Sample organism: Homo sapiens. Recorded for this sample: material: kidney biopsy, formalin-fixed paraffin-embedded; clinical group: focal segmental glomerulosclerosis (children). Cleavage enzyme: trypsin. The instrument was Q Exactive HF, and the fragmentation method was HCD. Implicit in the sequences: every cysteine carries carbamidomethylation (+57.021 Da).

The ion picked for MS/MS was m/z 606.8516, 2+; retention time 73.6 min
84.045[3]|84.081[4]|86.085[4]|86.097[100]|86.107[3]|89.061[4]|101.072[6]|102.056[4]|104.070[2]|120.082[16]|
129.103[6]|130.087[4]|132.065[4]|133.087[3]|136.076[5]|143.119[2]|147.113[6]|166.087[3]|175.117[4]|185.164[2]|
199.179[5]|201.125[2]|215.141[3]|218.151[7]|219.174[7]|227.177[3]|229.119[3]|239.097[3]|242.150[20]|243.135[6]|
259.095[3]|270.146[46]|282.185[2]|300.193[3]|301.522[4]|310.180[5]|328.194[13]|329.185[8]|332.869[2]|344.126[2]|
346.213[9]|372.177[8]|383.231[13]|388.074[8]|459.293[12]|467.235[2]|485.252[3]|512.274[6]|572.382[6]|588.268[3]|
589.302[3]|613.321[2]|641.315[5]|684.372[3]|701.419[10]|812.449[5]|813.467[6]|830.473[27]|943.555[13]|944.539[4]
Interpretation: (fo)-GALIEELLQAK (fairly confident)
Formula: C54H93N13O18
Monoisotopic mass: 1211.6762 Da
Intensity explained: 72%
Cleavages seen: 8 of 10
Source protein: Cingulin-like protein 1 (CGNL1, Q0VF96)
Position in protein: 726-736
Organism: Homo sapiens
Peak identities:
84.045 → Imm-E-H2O
84.081 → Imm-K-NH3
86.097 → Imm-L/I
101.072 → Imm-Q
102.056 → Imm-E
129.103 → y1-H2O
130.087 → y1-NH3
147.113 → y1
201.125 → y2-NH3
215.141 → int. IE-CO
218.151 → y2
227.177 → int. LI
242.150 → a3
243.135 → int. IE
259.095 → int. EE
270.146 → b3
329.185 → y3-NH3
346.213 → y3
372.177 → int. IEE
383.231 → b4
459.293 → y4
512.274 → b5
572.382 → y5
613.321 → a6
641.315 → b6
701.419 → y6
812.449 → y7-H2O
830.473 → y7
943.555 → y8